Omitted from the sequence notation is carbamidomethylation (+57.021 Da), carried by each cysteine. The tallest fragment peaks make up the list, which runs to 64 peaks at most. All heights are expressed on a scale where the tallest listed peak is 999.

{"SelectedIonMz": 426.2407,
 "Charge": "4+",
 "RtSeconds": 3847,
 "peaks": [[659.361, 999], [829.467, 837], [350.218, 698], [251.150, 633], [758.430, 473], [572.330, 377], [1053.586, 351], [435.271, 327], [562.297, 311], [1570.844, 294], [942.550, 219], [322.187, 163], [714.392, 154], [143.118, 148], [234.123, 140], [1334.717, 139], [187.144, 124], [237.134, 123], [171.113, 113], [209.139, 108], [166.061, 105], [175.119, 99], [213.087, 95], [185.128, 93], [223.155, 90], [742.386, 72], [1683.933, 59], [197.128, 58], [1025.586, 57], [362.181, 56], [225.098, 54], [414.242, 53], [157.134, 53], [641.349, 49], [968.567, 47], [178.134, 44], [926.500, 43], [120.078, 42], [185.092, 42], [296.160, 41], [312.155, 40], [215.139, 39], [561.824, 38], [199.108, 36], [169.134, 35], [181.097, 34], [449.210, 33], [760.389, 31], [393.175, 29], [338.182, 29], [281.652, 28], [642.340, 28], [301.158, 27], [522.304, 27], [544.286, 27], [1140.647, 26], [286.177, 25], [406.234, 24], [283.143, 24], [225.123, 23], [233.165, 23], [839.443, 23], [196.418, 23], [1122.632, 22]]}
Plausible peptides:
1) LHVPDPTIAVSHLFR, 99%
Formula: C79H124N22O20; Calculated monoisotopic mass: 1700.9362 Da; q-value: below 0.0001; Precursor neutral mass: 1700.934 Da; Order taken from the database: L1-H2, P4-D5, P6-T7, V10-S11
Annotated peaks: internal-AV-CO at 143.118; internal-IA-CO at 157.134; internal-VP-CO at 169.134; internal-AV at 171.113; y1 at 175.119; internal-PT-H2O at 181.097; internal-PD-CO at 185.092; internal-IA at 185.128; internal-TI-CO at 187.144; internal-VP at 197.128; internal-PT at 199.108; internal-HV-CO at 209.139; internal-PD at 213.087; internal-TI at 215.139; a2 at 223.155; internal-SH at 225.098; internal-HV at 237.134; b2 at 251.150; b5++ at 281.652; internal-TIA at 286.177; internal-VPD at 312.155; y2 at 322.187; internal-SHL at 338.182; b3 at 350.218; y7-H2O++ at 406.234; y3 at 435.271; b5-H2O at 544.286; y10-H2O++ at 561.824; b5 at 562.297; y4 at 572.330; y5-NH3 at 642.340; b7-H2O at 742.386; y6 at 758.430; y7 at 829.467; b9-H2O at 926.500; y8 at 942.550; b10-H2O at 1025.586; y10-H2O at 1122.632; y10 at 1140.647; y12-H2O at 1334.717; y14-H2O at 1570.844

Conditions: The sample material stems from Sordaria macrospora. Recorded for this sample: strain: R19027 (wild type); genotype: wild type; genome: PRJNA391581; material: mycelium; time: 7 days; medium: BMM liquid medium; method: trypsin digestion, pH 8. The enzyme used for digestion was trypsin.